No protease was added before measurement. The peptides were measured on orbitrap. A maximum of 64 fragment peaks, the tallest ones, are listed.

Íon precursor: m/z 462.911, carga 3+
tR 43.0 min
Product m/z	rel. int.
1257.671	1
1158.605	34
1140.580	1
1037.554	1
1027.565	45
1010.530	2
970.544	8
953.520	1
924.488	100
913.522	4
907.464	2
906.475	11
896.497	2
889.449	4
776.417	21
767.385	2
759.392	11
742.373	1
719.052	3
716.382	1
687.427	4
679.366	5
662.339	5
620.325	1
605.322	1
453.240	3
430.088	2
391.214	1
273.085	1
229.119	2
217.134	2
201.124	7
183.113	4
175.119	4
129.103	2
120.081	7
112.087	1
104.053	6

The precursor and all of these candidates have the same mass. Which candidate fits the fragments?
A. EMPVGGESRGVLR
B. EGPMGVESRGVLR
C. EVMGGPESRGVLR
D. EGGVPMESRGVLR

Answer: C, EVMGGPESRGVLR.

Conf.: 99%
Peak annotations: 104.05 imm M; 112.09 imm R-NH3; 175.12 y1; 201.12 a2; 229.12 b2; 687.43 y6; 896.50 y8-NH3; 913.52 y8; 953.52 y9-NH3; 970.54 y9; 1010.53 y10-NH3; 1027.57 y10; 1158.61 y11; 1257.67 y12